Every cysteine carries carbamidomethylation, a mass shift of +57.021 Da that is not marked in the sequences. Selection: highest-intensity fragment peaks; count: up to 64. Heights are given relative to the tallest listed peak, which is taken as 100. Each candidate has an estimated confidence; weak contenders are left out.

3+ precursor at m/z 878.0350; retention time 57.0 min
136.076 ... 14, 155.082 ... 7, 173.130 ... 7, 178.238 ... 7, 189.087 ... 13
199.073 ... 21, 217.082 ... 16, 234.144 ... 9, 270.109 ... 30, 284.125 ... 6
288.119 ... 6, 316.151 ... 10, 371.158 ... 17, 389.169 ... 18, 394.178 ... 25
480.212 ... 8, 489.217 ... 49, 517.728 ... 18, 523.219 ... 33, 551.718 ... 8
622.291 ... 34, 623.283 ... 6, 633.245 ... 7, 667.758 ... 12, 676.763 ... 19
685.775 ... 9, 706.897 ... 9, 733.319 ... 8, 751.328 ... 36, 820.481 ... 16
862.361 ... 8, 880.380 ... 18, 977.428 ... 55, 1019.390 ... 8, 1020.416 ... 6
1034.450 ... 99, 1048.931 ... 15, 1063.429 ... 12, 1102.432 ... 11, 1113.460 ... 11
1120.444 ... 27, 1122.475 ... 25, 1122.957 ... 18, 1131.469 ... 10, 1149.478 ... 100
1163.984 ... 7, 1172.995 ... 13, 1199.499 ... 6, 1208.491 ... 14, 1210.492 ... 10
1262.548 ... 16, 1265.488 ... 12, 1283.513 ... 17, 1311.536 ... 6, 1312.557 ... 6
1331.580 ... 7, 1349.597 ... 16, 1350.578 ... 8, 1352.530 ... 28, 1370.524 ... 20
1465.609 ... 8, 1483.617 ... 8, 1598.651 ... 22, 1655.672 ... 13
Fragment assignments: 234.144 -> y2, 394.178 -> y3, 523.219 -> y4, 622.291 -> y5, 751.328 -> y6, 880.380 -> y7, 977.428 -> y8, 489.217 -> y8++, 1034.450 -> y9, 517.728 -> y9++, 1149.478 -> y10, 1262.548 -> y11, 1349.597 -> y12, 1020.416 -> y17++, 1048.931 -> y18++, 1122.475 -> y19++, 1172.995 -> y20++, 1208.491 -> y21++, 217.082 -> b2, 288.119 -> b3, 389.169 -> b4, 1019.390 -> b9, 1120.444 -> b10, 1283.513 -> b11, 1370.524 -> b12, 685.775 -> b12++, 1483.617 -> b13, 1598.651 -> b14, 1655.672 -> b15, 733.319 -> y6-H2O, 862.361 -> y7-H2O, 480.212 -> y8-H2O++, 1131.469 -> y10-H2O, 1331.580 -> y12-H2O, 1113.460 -> y19-H2O++, 1163.984 -> y20-H2O++, 1199.499 -> y21-H2O++, 199.073 -> b2-H2O, 270.109 -> b3-H2O, 371.158 -> b4-H2O, 1102.432 -> b10-H2O, 551.718 -> b10-H2O++, 1265.488 -> b11-H2O, 633.245 -> b11-H2O++, 1352.530 -> b12-H2O, 676.763 -> b12-H2O++, 1465.609 -> b13-H2O, 189.087 -> a2, 155.082 -> internal GP, 284.125 -> internal GPE, 316.151 -> internal SLD, 136.076 -> imm. Y
Sequence: DTATFGCHETYSLDGPEEVECSK
Certainty: high, 99%
Other candidates: nothing close
Calculated mass: 2631.0741 Da | Intensity explained: 90% | Cleavages seen: 18 of 22 | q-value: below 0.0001

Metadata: Digestion enzyme: trypsin. Recorded with HCD fragmentation (instrument: Orbitrap Fusion Lumos).